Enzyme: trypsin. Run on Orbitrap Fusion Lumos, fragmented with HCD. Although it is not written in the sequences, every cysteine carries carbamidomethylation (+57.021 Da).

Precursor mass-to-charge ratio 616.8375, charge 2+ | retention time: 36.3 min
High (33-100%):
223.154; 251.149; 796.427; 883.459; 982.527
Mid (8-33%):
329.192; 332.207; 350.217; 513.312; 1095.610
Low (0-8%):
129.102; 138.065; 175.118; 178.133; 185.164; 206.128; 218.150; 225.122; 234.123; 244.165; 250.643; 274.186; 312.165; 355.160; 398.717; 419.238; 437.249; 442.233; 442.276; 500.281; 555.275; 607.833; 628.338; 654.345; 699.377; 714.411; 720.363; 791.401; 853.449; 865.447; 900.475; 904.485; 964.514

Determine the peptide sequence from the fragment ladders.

The precursor has m/z 616.8375 and charge 2+, which gives a neutral mass of 1231.660 Da.

The y-ion series, read from the C-terminus, with a start of 19.018 (water plus a proton):
y1 175.118: +156.100 = R
y3 329.192: +154.074 = a gap consistent with G + P
y4 442.276: +113.084 = L/I
y5 513.312: +71.036 = A
y6 628.338: +115.026 = D
y7 699.377: +71.039 = A
y8 796.427: +97.050 = P
y9 883.459: +87.032 = S
y10 982.527: +99.068 = V
y11 1095.610: +113.083 = L/I
Delta (MH+ - last y): 137.06 = H

The b-ion series, read from the N-terminus, with a start of 1.007 (one proton):
b2 251.149: +250.142 = a gap consistent with H + L/I
b3 350.217: +99.068 = V
b4 437.249: +87.032 = S
b? 720.363: +283.114 = a gap consistent with P + W
b? 791.401: +71.038 = A
b? 904.485: +113.084 = L/I
Going from the last b ion to the whole peptide (MH+ minus water): 310.17 = a gap, not read here

Partial sequence: HLVSPADAL[154.074 Da]R. L is written for L/I.

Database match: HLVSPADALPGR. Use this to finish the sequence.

The gap of 154.074 is PG, calculated 154.074.
The peptide's calculated mass is 1231.667 Da.

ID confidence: almost certain
Peak identities: y1 175.118, y3 329.192, y4 442.276, y5 513.312, y6 628.338, y7 699.377, y8 796.427, y8^2+ 398.717, y9 883.459, y9^2+ 442.233, y10 982.527, y11 1095.610, b2 251.149, b3 350.217, b4 437.249, b7 720.363, b8 791.401, b9 904.485, y3-NH3 312.165, y9-H2O 865.447, y10-H2O 964.514, b3-H2O 332.207, b4-H2O 419.238, a2 223.154, parent-H2O^2+ 607.833, int. PADA 355.160